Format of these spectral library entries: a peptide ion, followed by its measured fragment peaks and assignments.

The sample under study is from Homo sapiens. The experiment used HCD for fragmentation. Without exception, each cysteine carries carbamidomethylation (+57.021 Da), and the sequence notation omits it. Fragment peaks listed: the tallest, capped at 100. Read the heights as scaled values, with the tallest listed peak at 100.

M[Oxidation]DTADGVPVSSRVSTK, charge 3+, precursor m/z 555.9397
104.902:2
109.844:2
118.088:2
129.102:10 "y1-H2O"
130.086:5 "y1-NH3"
131.480:3
141.293:2
147.113:11 "y1"
151.555:2
152.181:2
157.097:11 "int. GV"
169.133:9 "int. VP-CO"
171.053:3
185.091:5
185.787:3
186.696:2
187.143:4
191.085:3
196.614:2
197.128:7 "int. VP"
199.072:10 "b2-CH4SO"
211.070:3
216.256:3
217.064:9
234.263:2
236.798:2
244.093:3 "int. ADG"
249.127:3
253.338:3
258.143:2
263.069:33 "b2"
272.089:3
272.125:6 "int. DGV"
300.122:6 "b3-CH4SO"
315.167:9
316.214:2
341.223:3
345.141:6 "int. TADG"
346.107:4 "b3-H2O"
364.115:11 "b3"
401.641:2
428.262:3
461.138:2
464.761:3
473.411:3
480.777:100 "y9++"
496.271:4
497.848:3
505.449:2
510.266:5
513.292:9
528.613:7
529.281:6
530.316:4 "y10++"
534.606:26 "parent-CH4SO+++"
535.284:9
543.205:5 "b6-CH4SO"
549.949:5
550.276:8 "parent-NH3+++"
558.826:6 "y11++"
569.663:3
576.794:3
589.192:3 "b6-H2O"
606.691:3
607.210:7 "b6"
616.337:13 "y12++"
617.352:4
638.066:3
642.287:7
651.854:10 "y13++"
652.366:9
665.754:2
665.857:3
691.457:3
702.391:9
706.284:6 "b7"
759.899:8 "y15++"
760.413:5
764.426:26 "y7"
765.444:9
832.466:5
863.495:11 "y8"
873.098:3
904.305:3
928.511:16
960.546:60 "y9"
962.582:6
1017.109:4
1158.597:3
How sure: confident

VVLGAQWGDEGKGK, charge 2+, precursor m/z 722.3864
110.072:7
112.293:2
119.049:2
120.081:18
129.103:28 "y1-H2O"
130.087:4 "y1-NH3"
136.076:42
143.118:3
147.113:14 "y1"
159.079:4
159.092:18 "imm W"
169.098:3
171.140:3
171.150:40 "a2"
175.119:5
183.114:4
185.166:5
186.124:6 "y2-H2O"
187.145:4
199.145:57 "b2"
201.124:5
204.135:24 "y2"
211.119:7
213.993:5
215.141:5
220.946:3
230.012:4
242.149:7 "int. LGA"
246.126:4
247.109:9
255.020:9
256.818:3
262.872:4
270.180:4 "int. VLG"
275.008:6
276.101:3
282.182:27
283.144:6
284.010:20
288.041:5
294.953:6
300.192:15
305.992:9
312.229:6 "b3"
313.026:100
315.041:4
315.169:6 "int. EGK"
317.020:18
319.012:5
333.177:5
337.023:42
370.210:5 "int. LGAQ"
389.253:5 "y4"
395.268:7
399.261:5
440.285:7 "b5"
494.236:6 "y9-NH3++"
496.995:6
505.229:5
509.993:14
518.294:21 "y5"
518.971:5
532.985:5
539.004:4
566.771:16 "y11++"
572.768:4
592.258:4
594.226:15
597.238:5
605.222:5
607.959:4
615.799:41
623.316:48 "y12++"
641.454:4
674.894:8
690.342:36 "y7"
690.832:5
691.324:8
699.774:5
713.380:6 "parent-H2O++"
738.929:9
805.343:6
863.453:5
876.416:35 "y8"
890.431:8
917.995:22
933.405:43
970.499:19
987.453:7 "y9-NH3"
1004.491:13 "y9"
1046.499:29
1075.535:7 "y10"
1132.537:42 "y11"
1145.552:7
1245.634:23 "y12"
How sure: confident